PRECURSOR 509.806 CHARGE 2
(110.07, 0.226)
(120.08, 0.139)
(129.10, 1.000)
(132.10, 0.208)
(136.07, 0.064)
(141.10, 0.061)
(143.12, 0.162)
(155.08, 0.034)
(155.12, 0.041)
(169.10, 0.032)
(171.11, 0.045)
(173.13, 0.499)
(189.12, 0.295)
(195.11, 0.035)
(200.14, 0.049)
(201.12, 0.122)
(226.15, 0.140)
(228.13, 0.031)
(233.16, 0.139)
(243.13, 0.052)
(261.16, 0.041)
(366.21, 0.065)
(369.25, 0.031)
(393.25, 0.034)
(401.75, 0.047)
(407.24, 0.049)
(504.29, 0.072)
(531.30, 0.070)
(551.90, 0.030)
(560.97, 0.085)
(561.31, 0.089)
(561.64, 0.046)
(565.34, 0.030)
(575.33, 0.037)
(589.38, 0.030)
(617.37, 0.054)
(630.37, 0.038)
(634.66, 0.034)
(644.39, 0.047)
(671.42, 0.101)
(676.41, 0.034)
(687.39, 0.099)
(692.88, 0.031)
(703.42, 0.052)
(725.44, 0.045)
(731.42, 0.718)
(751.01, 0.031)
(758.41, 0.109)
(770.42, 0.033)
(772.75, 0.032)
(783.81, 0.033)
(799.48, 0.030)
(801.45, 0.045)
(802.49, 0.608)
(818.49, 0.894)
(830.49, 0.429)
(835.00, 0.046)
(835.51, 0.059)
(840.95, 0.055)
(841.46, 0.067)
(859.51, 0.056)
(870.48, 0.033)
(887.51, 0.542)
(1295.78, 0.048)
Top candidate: SLFRINVGL, near certain
Chemical formula: C47H79N13O12 | Intensity explained: 63% | Backbone bonds with an ion: 7 of 8 | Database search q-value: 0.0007 | Protein match: Complex I assembly factor TIMMDC1, mitochondrial (TIMMDC1, Q9NPL8)
Labelled peaks: imm F 120.08, y1 132.10, y2-H2O 171.11, a2 173.13, y2 189.12, internal IN-CO 200.14, b2 201.12, internal IN 228.13, internal LF-CO 233.16, internal LF 261.16, b6++ 366.21, b7-NH3++ 407.24, b4 504.29, internal FRIN 531.30, a5 589.38, b5 617.37, y6 671.42, a6 703.42, b6 731.42, a7 802.49, y7 818.49, b7 830.49, a8 859.51, b8-NH3 870.48, b8 887.51

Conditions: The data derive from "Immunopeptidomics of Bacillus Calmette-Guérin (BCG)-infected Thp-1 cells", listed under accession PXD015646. Sample conditions: organism: Homo sapiens infected with Mycobacterium bovis BCG; strain: THP-1; material: macrophage-like cells (PMA-differentiated); treatment: infection with BCG-GFP; extract: HLA class I-bound peptides (W6/32 immunoprecipitation); fraction: pooled even HPLC fractions. A protease was not used on the sample before the peptides were measured. The instrument in this experiment was Orbitrap Fusion Lumos.